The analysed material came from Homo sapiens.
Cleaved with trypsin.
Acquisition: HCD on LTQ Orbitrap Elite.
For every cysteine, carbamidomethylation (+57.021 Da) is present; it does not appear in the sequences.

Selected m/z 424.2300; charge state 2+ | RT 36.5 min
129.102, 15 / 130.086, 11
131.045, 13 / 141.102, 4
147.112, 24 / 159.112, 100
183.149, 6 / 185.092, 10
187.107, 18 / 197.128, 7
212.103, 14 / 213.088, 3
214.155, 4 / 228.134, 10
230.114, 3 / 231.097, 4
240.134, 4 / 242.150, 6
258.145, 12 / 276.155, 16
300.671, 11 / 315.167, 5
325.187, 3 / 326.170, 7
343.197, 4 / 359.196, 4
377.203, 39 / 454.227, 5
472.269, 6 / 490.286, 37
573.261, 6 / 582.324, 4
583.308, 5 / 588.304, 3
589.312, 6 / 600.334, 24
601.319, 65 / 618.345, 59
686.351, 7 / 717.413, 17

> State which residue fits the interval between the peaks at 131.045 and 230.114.
Gap 99.069: valine (V), residue mass 99.068.

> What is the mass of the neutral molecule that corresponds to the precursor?
Using (m/z − 1.00728) × 2, the mass is 846.445 Da.

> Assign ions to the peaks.
y1 at 147.112, y2 at 276.155, y3 at 377.203, y4 at 490.286, y5 at 618.345, y6 at 717.413, b1 at 131.045, b2 at 230.114, y1-H2O at 129.102, y1-NH3 at 130.086, y2-H2O at 258.145, y3-H2O at 359.196, y5-H2O at 600.334, y5-NH3 at 601.319, y5-H2O++ at 300.671, b2-H2O at 212.103, b4-NH3 at 454.227, int(TE-H2O) at 213.088, int(QL-CO) at 214.155, int(VQ) at 228.134, int(TE) at 231.097, int(QL) at 242.150, int(QLT-H2O) at 325.187, int(QLT) at 343.197

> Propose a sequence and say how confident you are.
- (+43.01)-SVQLTEK (highly likely)

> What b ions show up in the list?
b1 and b2.

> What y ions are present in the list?
y1, y2, y3, y4, y5 and y6.